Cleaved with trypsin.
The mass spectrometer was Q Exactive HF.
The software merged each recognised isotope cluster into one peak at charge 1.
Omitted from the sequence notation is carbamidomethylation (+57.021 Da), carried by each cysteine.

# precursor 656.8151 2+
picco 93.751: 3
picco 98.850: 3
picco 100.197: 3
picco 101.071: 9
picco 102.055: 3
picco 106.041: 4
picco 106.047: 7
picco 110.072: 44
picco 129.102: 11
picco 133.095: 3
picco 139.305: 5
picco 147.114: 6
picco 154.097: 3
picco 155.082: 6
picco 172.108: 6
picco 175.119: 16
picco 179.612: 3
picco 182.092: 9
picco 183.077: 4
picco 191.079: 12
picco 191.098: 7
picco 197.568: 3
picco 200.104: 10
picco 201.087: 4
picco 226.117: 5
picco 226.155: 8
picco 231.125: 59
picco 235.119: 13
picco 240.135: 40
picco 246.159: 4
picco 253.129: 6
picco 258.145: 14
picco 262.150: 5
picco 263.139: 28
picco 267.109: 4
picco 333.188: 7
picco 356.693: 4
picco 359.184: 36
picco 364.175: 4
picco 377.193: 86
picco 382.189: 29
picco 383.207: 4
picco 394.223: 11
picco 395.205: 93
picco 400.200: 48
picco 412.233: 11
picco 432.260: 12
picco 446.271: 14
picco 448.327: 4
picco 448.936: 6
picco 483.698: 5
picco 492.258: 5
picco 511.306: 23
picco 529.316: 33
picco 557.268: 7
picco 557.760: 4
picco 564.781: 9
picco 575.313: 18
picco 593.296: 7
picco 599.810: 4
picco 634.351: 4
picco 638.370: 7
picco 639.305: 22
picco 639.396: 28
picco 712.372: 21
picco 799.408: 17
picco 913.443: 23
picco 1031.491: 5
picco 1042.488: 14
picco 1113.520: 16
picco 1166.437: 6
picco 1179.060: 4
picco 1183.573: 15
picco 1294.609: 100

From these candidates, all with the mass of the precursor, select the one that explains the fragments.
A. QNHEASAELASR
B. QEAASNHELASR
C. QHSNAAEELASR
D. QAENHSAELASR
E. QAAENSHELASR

E
b and y ion matches: 5 for A, 8 for B, 5 for C, 8 for D and 14 for E.

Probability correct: 99%
Peak identities: 400.200 [y7^2+], 110.072 [immonium H], 913.443 [y8], 712.372 [y6], 575.313 [y5], 799.408 [y7], 175.119 [y1], 1113.520 [y10], 446.271 [y4], 1042.488 [y9], 200.104 [b2], 101.071 [a1], 182.092 [b2-18], 557.268 [y10^2+], 333.188 [y3], 253.129 [b3-18], 172.108 [a2], 262.150 [y2], 183.077 [b2-17], 356.693 [y6^2+], 102.055 [immonium E]